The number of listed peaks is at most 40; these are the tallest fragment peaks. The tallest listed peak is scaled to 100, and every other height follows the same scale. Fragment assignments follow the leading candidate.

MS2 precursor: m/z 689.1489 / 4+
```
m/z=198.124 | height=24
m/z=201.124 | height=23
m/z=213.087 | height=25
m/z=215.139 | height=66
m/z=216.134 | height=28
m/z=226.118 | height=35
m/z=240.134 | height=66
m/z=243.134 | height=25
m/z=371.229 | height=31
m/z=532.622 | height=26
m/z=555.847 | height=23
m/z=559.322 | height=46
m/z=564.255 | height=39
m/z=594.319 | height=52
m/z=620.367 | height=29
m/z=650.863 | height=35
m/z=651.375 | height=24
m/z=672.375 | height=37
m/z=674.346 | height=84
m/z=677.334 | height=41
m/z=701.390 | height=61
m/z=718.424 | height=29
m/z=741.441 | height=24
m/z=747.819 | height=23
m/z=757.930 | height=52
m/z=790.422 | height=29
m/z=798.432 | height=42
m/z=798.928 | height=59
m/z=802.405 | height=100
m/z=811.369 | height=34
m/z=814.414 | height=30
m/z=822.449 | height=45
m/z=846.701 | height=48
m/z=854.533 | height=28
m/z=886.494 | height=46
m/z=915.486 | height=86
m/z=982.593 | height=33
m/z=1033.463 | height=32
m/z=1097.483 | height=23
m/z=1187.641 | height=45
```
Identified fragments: 802.405 -> y7 | 915.486 -> y8 | 674.346 -> y6 | 215.139 -> int LT | 240.134 -> b2-H2O | 701.390 -> y13²⁺ | 757.930 -> y14²⁺ | 594.319 -> y11²⁺ | 886.494 -> y16²⁺ | 559.322 -> y5 | 1187.641 -> y11 | 822.449 -> y15²⁺ | 650.863 -> y12²⁺ | 982.593 -> b8 | 371.229 -> b3 | 718.424 -> b12-H2O²⁺ | 620.367 -> b10²⁺ | 854.533 -> b7 | 216.134 -> int SK | 243.134 -> int EL | 741.441 -> b6 | 198.124 -> int SK-H2O | 555.847 -> b9²⁺
Putative peptide: KELKELIQKELTIGSKLQDAEIAR, probability 99%
Modifications: none; Chemical formula: C121H213N33O39; Share of listed intensity explained: 65%; Protein: Protein S100-A6 (S100A6, P06703); Location: 32-55

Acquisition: Sample source (organism): Homo sapiens. Sample conditions: clinical group: rheumatoid arthritis; material: CD14+ monocytes; method: LC-MS/MS Q Exactive. Enzyme: trypsin. Fragmentation | HCD.